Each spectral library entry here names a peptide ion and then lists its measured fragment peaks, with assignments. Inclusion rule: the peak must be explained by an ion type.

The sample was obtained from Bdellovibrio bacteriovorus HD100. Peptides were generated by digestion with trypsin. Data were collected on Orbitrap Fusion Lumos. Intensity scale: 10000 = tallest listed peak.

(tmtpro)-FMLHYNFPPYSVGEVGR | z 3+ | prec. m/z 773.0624
110.0709 = 5024 "immonium H"
232.1404 = 233 "y2"
273.1334 = 300 "internal HY-CO"
278.1127 = 582 "internal YN"
301.1269 = 325 "internal HY"
305.2126 = 835 "cleaved tag"
331.2066 = 964 "y3"
348.1550 = 191 "internal PYS"
358.1745 = 228 "internal PPY"
417.2358 = 6060 "b4++"
452.2834 = 1163 "b1"
482.2466 = 839 "y9++"
498.7667 = 1879 "b5++"
517.2704 = 775 "y5"
530.7728 = 2817 "y10++"
555.7881 = 4780 "b6++"
583.3217 = 4014 "b2"
629.3212 = 781 "b7++"
668.4096 = 897 "a3"
696.4055 = 10000 "b3"
703.3699 = 1572 "y7"
805.4692 = 644 "a4"
811.3877 = 173 "y14++"
833.4645 = 1615 "b4"
866.4337 = 717 "y8"
963.4857 = 5249 "y9"
996.5283 = 354 "b5"
1042.5322 = 523 "y10-H2O"
1043.5133 = 657 "b15++"
1060.5380 = 6709 "y10"
1110.5730 = 581 "b6"
1207.6067 = 1108 "y11"
1229.6427 = 434 "a7"
1257.6357 = 203 "b7"
1258.6390 = 253 "b7 isotope"
1304.6329 = 290 "y12-NH3"
1321.6490 = 1324 "y12"
1484.7163 = 643 "y13"
Probability: 0.99

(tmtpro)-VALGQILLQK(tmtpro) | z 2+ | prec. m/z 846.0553
305.2135 = 6770 "cleaved tag"
376.2881 = 2037 "a1"
404.2815 = 5456 "b1"
451.3186 = 10000 "y1"
475.3207 = 3021 "b2"
579.3780 = 2570 "y2"
588.4025 = 2704 "b3"
645.4276 = 1211 "b4"
692.4613 = 2946 "y3"
773.4810 = 3718 "b5"
805.5466 = 2623 "y4"
886.5687 = 3061 "b6"
999.6595 = 4099 "b7"
1112.7379 = 1515 "b8"
1240.7856 = 1326 "b9"
1287.8193 = 1311 "y9"
Probability: 0.99

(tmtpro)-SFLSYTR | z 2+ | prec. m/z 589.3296
175.1184 = 10000 "y1"
259.1392 = 3833 "y2-NH3"
276.1656 = 2032 "y2"
305.2145 = 1202 "cleaved tag"
348.1911 = 936 "internal FLS"
392.2463 = 2611 "b1"
422.2014 = 1903 "y3-NH3"
439.2285 = 1640 "y3"
509.2338 = 1113 "y4-NH3"
521.3022 = 1085 "b2-H2O"
526.2599 = 3295 "y4"
539.3132 = 5895 "b2"
580.3251 = 2628 "precursor-H2O++"
624.4035 = 1538 "a3"
639.3431 = 1816 "y5"
652.3983 = 6122 "b3"
711.4310 = 617 "a4"
721.4182 = 4648 "b4-H2O"
739.4294 = 9155 "b4"
786.4125 = 1787 "y6"
874.4946 = 1325 "a5"
884.4832 = 2279 "b5-H2O"
902.4934 = 2539 "b5"
Probability: 0.99

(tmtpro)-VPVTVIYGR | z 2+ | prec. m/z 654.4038
215.1134 = 208 "y2-NH3"
232.1407 = 226 "y2"
280.1656 = 304 "internal PVT-H2O"
298.1751 = 556 "internal PVT"
305.2136 = 1654 "cleaved tag"
376.2872 = 3172 "a1"
378.1758 = 697 "y3-NH3"
395.2036 = 413 "y3"
397.2434 = 1162 "internal PVTV"
404.2822 = 6230 "b1"
491.2596 = 197 "y4-NH3"
508.2866 = 478 "y4"
510.3274 = 823 "internal PVTVI"
590.3295 = 113 "y5-NH3"
600.4036 = 559 "b3"
607.3525 = 351 "y5"
645.3962 = 314 "precursor-H2O++"
673.3888 = 372 "internal PVTVIY"
683.4409 = 632 "b4-H2O"
701.4500 = 1138 "b4"
708.4017 = 635 "y6"
772.5281 = 192 "a5"
782.5099 = 360 "b5-H2O"
800.5179 = 1224 "b5"
807.4713 = 282 "y7"
886.5102 = 192 "y8-H2O"
887.4948 = 494 "y8-NH3"
904.5226 = 10000 "y8"
913.6007 = 513 "b6"
Probability: 0.99